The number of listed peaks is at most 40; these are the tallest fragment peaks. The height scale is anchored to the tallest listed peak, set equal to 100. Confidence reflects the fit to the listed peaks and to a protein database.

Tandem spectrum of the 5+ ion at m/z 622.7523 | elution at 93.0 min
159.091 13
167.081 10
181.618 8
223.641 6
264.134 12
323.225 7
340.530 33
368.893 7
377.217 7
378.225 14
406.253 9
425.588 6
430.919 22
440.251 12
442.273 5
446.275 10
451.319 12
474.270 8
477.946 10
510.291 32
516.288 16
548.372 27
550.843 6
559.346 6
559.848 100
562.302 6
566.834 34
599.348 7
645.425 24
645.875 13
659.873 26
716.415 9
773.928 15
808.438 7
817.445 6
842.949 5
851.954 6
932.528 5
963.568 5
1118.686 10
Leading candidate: (tmtpro)-S(ph)PPK(tmtpro)VPIVIQDDSLPAGPPPQIR (low, 50%); or (tmtpro)-SPPK(tmtpro)VPIVIQDDS(ph)LPAGPPPQIR (very low, 5%); or something else (low, 45%)
Neutral mass: 3108.725 Da
Interpreted peaks under the best match:
- 566.834: y11++
- 599.348: b5++
- 842.949: y16-H2O++
- 851.954: y16++
- 932.528: y9+

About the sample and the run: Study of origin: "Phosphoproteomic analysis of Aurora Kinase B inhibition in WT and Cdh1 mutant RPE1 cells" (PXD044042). Sample: Homo sapiens. Sample conditions: strain: RPE1; material: cells; tmt mix: wild type and Cdh1 mutant, barasertib and untreated. The peptides result from digestion with trypsin. The fragmentation method was HCD, and the measurements were made on Orbitrap Eclipse.